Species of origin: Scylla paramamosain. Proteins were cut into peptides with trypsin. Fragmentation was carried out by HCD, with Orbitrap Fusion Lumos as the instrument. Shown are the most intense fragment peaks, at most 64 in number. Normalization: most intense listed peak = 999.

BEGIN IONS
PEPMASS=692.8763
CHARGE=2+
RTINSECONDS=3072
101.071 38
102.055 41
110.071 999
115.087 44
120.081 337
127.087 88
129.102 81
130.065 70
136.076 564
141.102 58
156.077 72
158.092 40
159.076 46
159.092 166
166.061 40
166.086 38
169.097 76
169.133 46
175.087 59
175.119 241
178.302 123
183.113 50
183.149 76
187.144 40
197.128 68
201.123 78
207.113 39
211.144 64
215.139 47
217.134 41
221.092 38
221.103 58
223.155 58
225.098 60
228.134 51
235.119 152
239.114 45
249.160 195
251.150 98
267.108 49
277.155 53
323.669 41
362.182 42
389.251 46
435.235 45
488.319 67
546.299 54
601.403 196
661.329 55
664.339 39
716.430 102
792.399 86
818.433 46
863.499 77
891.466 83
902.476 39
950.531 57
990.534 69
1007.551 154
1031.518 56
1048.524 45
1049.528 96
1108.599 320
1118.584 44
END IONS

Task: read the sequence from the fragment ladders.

The precursor at m/z 692.8763, charge 2+, has a neutral mass of 1383.738 Da.

y series, read from the C-terminus, starting from water plus a proton (19.018):
y1 175.119: +156.101 = R
y3 389.251: +214.132 = tentatively L/I + T, order unknown
y4 488.319: +99.068 = V
y5 601.403: +113.084 = L/I
y6 716.430: +115.027 = D
y7 863.499: +147.069 = F
y8 950.531: +87.032 = S
y9 1007.551: +57.020 = G
y10 1108.599: +101.048 = T
Subtracting the last y ion from MH+: 276.15 = tentatively L/I + Y, order unknown

Result: {276.15}TGSFDLV{214.132}R, incomplete where a mass is shown. L = Leu or Ile.

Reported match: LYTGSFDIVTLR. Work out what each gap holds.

276.15 Da is LY, whose residues add up to 276.147.
214.132 Da is TL, whose residues add up to 214.132.
The peptide's calculated mass is 1383.740 Da.

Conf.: 0.99
Assigned peaks:
- Imm-F, 120.081
- Imm-Y, 136.076
- y1-NH3, 158.092
- y1, 175.119
- a2, 249.160
- b2, 277.155
- y3, 389.251
- y4, 488.319
- y5, 601.403
- y6, 716.430
- y7, 863.499
- y8, 950.531
- y9-NH3, 990.534
- y9, 1007.551
- y10, 1108.599